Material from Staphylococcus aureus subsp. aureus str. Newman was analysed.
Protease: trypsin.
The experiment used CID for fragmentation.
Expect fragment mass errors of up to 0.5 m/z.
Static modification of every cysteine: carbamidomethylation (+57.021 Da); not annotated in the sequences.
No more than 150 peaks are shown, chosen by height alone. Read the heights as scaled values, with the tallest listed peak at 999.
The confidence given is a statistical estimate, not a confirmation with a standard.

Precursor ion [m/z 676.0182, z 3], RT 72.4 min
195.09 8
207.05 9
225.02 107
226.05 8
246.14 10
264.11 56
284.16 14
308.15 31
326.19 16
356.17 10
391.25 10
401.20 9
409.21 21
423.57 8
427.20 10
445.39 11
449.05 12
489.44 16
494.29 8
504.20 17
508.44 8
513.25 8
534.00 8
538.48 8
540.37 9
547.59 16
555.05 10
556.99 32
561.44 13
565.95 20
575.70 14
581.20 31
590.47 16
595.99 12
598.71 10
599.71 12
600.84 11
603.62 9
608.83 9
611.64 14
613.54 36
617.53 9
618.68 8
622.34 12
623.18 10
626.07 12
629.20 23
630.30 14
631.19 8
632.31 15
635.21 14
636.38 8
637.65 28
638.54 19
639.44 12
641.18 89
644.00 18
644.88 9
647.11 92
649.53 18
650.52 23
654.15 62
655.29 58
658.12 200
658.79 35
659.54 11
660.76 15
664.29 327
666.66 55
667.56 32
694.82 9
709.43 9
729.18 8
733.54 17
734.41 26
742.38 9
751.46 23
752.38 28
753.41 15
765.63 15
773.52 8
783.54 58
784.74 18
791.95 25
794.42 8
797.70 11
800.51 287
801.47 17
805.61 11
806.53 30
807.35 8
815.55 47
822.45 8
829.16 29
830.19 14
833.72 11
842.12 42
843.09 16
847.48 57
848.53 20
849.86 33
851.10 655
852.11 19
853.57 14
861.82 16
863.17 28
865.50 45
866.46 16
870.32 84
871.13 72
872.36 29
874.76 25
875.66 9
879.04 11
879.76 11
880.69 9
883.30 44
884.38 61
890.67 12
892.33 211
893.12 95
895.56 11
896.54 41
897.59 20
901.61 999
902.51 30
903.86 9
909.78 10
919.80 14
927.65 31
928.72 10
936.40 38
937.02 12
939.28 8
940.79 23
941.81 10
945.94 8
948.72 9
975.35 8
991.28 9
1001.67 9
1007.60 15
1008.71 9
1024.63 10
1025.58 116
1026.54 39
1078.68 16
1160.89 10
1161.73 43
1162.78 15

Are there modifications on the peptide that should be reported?
Yes. What should be reported: a heavy SILAC label on K9 and a heavy SILAC label on K17.

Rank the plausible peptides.
SHTTPNNLK[+8.0142]EIEQEIEK[+8.0142]
Confidence: confident, 99%

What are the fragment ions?
y15++ at 901.61 | y14++ at 851.10 | y13++ at 800.51 | y8+ at 1025.58 | b2+ at 225.02 | y16+++ at 647.11 | y16-H2O+++ at 641.18 | y6+ at 783.54 | b8-H2O+ at 847.48 | b14++ at 815.55 | b8+ at 865.50 | y9+ at 1161.73 | y7+ at 896.54 | y8+ isotope at 1026.54 | b3-H2O+ at 308.15 | b7+ at 752.38 | b7-H2O+ at 734.41 | b4-H2O+ at 409.21 | b8-H2O+ isotope at 848.53 | y7+ isotope at 897.59 | y6+ isotope at 784.74 | b8+ isotope at 866.46 | b7+ isotope at 753.41 | y9+ isotope at 1162.78

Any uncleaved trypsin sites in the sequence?
Missed sites: 0.

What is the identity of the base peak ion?
Ion: y15++. m/z: 901.61. Corresponds to the last 15 residues (TTPNNLKEIEQEIEK), charge 2+.

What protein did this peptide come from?
ATP-dependent Clp protease ATP-binding subunit ClpC (clpC, Q99W78), residues 406 to 422.

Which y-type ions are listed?
y6, y7, y8, y9, y13, y14, y15 and y16.